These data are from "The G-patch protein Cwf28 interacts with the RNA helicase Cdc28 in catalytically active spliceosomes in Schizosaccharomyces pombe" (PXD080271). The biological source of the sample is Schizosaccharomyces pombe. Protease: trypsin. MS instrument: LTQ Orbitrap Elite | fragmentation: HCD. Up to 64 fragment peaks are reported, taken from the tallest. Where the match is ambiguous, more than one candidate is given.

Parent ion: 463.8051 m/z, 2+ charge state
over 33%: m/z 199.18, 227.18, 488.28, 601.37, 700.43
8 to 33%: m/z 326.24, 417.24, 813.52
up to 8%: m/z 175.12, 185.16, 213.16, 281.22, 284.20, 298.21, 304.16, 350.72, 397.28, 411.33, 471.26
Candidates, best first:
#1 LLVLALER (confident)
PTMs: none | Chemical formula: C43H79N11O11 | Precursor mass error: -0.4 ppm | Share of listed intensity explained: 99% | Backbone bonds with an ion: 7 of 7 | Observed mass: 925.596 Da | Stretches of unproven order: none
Fragment matches: 700.43 y(6); 601.37 y(5); 199.18 a(2); 227.18 b(2); 488.28 y(4); 813.52 y(7); 326.24 b(3); 417.24 y(3); 213.16 int. LV; 185.16 int. LV-CO; 350.72 y(6) 2+; 175.12 y(1); 304.16 y(2); 397.28 int. LVLA; 298.21 int. LAL; 284.20 int. VLA; 471.26 y(4)-NH3